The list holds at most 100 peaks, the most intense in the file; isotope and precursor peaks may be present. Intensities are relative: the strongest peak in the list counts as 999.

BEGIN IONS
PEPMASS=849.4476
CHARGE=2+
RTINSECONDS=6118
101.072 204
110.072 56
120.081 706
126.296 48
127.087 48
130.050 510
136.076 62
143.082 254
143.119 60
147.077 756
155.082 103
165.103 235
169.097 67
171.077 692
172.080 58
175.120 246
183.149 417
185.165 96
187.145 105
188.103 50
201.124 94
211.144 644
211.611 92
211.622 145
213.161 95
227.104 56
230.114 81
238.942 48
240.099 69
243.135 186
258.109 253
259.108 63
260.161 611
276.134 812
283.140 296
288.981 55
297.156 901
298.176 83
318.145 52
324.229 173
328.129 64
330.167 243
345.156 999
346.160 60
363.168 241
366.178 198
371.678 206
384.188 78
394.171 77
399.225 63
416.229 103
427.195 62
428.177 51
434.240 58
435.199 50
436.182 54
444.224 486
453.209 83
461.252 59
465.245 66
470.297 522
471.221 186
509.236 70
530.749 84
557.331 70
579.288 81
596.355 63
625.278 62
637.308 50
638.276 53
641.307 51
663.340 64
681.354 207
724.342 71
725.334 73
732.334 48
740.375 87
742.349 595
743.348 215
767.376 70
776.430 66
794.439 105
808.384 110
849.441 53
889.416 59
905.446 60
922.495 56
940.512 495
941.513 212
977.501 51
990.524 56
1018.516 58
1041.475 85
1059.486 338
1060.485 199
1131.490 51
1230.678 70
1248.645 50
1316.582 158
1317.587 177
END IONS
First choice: FQSVPAQPGQTSPLLQ
Confidence: 0.99
Competing matches: n/a
PTMs: none
Elemental formula: C76H120N20O24
Calculated mass: 1696.8784 Da
Intensity explained: 49%
Backbone bonds with an ion: 7 of 15
Protein's organism: Homo sapiens
Neutral mass: 1696.881 Da
Cleavage: one end was not made by the enzyme
Order not fixed by the main ion series: F1-Q2, V4-Q7, P8-T11, P13-L14
Ions assigned: imm Q 101.072 | imm F 120.081 | y1-NH3 130.050 | y1 147.077 | y2-NH3 243.135 | b2-NH3 259.108 | y2 260.161 | b2 276.134 | internal-QPG 283.140 | internal-PAQ 297.156 | internal-SPL 298.176 | internal-PLL 324.229 | b3-H2O 345.156 | b3-H2O 13C 346.160 | b3 363.168 | internal-PGQT 384.188 | internal-TSPL 399.225 | b4-H2O 444.224 | y4 470.297 | internal-PGQTS 471.221 | y5 557.331 | internal-PAQPGQ 579.288 | b7-H2O 740.375 | y9-H2O 922.495 | y9 940.512 | y9 13C 941.513

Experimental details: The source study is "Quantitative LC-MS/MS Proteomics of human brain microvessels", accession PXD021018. The sample originates from Homo sapiens. Brain microvessel protein solubilised with sodium deoxycholate, FASP digestion with Lys-C and trypsin, C18 desalting; 180 min reversed-phase gradient on UltiMate 3000 nanoLC coupled to Q Exactive HF, positive mode data-dependent acquisition. Conditions of this sample: material: brain microvessels; extract: tryptic peptides (FASP). Digestion: trypsin. How were the spectra acquired? On Q Exactive HF, using HCD.